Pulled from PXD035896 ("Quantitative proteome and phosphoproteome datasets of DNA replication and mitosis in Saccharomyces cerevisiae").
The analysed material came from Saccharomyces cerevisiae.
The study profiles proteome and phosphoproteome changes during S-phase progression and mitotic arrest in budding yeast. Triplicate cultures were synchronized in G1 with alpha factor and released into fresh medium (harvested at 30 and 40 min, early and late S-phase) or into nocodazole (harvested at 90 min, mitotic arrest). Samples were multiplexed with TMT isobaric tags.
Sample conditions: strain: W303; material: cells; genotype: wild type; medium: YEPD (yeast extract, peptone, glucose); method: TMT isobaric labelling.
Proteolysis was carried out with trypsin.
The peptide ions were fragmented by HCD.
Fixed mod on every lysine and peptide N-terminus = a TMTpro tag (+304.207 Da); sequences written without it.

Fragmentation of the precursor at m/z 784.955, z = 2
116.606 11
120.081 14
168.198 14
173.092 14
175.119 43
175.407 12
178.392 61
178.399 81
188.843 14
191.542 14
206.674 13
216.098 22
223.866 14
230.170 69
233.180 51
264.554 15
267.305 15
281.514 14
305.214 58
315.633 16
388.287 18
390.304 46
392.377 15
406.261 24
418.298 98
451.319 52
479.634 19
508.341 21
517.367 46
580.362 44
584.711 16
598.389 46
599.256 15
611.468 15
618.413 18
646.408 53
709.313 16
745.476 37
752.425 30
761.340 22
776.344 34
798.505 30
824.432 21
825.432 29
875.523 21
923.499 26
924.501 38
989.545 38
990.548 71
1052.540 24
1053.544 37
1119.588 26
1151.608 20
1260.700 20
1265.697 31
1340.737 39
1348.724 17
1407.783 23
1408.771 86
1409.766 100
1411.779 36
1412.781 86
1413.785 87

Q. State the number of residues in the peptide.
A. Length: 8 residues.

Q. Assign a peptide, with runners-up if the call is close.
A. LVEVEDEK (99%)

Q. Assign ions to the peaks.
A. b1 (418.298), cleaved tag (305.214), b3 (646.408), y1 (451.319), b2 (517.367), a1 (390.304), y2 (580.362), b6 (989.545), b4 (745.476), y5 (923.499), y6 (1052.540), y4 (824.432), y7 (1151.608), a3 (618.413)

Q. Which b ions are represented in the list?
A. b1, b2, b3, b4 and b6.

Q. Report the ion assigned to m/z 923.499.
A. mz=923.499; ion=y5; description=the last 5 residues (VEDEK), charge 1+

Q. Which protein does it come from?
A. Mediator of RNA polymerase II transcription subunit 21 (SRB7, P47822), residues 101 to 108.